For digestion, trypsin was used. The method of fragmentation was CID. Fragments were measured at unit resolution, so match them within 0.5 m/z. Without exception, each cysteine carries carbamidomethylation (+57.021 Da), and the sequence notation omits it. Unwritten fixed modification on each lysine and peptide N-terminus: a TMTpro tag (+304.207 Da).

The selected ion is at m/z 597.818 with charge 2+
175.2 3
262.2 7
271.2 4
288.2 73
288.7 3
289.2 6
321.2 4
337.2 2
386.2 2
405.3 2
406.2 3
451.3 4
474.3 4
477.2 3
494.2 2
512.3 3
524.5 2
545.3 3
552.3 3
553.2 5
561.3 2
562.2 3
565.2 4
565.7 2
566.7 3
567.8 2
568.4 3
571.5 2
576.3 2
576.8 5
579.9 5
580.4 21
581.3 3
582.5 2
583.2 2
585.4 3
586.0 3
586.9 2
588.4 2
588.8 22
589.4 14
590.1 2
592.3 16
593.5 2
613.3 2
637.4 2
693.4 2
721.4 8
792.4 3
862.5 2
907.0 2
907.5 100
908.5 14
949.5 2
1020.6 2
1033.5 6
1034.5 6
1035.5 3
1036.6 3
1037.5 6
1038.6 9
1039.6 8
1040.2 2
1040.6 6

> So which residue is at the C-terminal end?
R, that is, arginine.

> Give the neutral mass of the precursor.
It is 1193.621 Da, since (m/z − 1.00728) × 2 gives that value.

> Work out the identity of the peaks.
175.2 -> y1+, 288.2 -> y2+, 474.3 -> y4+, 406.2 -> b1+, 477.2 -> b2+, 592.3 -> b3+, 721.4 -> b4+, 792.4 -> b5+, 907.5 -> b6+, 1020.6 -> b7+, 271.2 -> y2-NH3+, 585.4 -> y5-H2O+, 693.4 -> a4+, 588.8 -> precursor-H2O++, 593.5 -> b3+ iso1, 908.5 -> b6+ iso1

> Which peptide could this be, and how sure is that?
TADEADLR [0.99]

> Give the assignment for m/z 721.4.
For m/z 721.4, the assignment is b4+: the first 4 residues (TADE), charge 1+.

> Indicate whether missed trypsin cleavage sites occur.
Missed cleavages: none.